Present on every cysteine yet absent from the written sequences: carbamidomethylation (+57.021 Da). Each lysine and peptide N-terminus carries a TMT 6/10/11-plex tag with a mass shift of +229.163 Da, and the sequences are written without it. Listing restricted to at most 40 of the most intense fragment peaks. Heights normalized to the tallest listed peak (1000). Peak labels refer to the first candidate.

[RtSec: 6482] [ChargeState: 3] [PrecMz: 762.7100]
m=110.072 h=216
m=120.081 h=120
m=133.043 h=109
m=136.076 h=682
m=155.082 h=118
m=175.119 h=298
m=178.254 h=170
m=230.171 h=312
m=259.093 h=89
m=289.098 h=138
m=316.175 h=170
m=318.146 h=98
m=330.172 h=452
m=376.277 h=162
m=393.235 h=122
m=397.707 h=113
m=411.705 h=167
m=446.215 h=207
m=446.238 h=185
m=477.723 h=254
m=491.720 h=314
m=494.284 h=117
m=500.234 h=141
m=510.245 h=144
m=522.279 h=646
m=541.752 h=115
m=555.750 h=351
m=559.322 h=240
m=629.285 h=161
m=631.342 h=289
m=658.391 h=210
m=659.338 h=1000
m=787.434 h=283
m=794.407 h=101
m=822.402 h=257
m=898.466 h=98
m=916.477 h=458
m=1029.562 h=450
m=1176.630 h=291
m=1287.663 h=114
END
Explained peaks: y1 +R = 175.12, y4 +AAE = 446.24, y5 +I = 559.32, y6 +V = 658.39, y7 +E = 787.43, y8 +E = 916.48, y9 +L = 1029.56, y10 +F = 1176.63, b1 +Y = 393.24, b2 +E = 522.28, b3 +H = 659.34, b3^2 = 330.17, b4 +Y = 822.40, b4^2 = 411.71, b5^2 +C = 491.72, b6^2 +Q = 555.75, b7^2 +F = 629.29, y8-H2O = 898.47, y11-NH3 = 1287.66, a2 = 494.28, a3 = 631.34, a4 = 794.41, EE internal = 259.09, CQ internal = 289.10, H immonium = 110.07, F immonium = 120.08, C(cam) immonium = 133.04, Y immonium = 136.08, cleaved tag = 230.17
Shortlist: {"YEHYCQFLEEVIAAER": 0.99}
Calculated mass: 2285.0990 Da
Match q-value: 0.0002
Protein: Small ribosomal subunit biogenesis GTPase RsgA (rsgA, B8FS71)
Observed mass: 2285.108 Da
Order taken from the database: A13-E15

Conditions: Sample source (organism): Desulfitobacterium hafniense DCB-2. Conditions of this sample: strain: DCB-2; material: cells; extract: OFF-Gel peptide fraction; fraction: 02. The peptides result from digestion with trypsin. Run on Orbitrap Fusion Lumos, fragmented with HCD.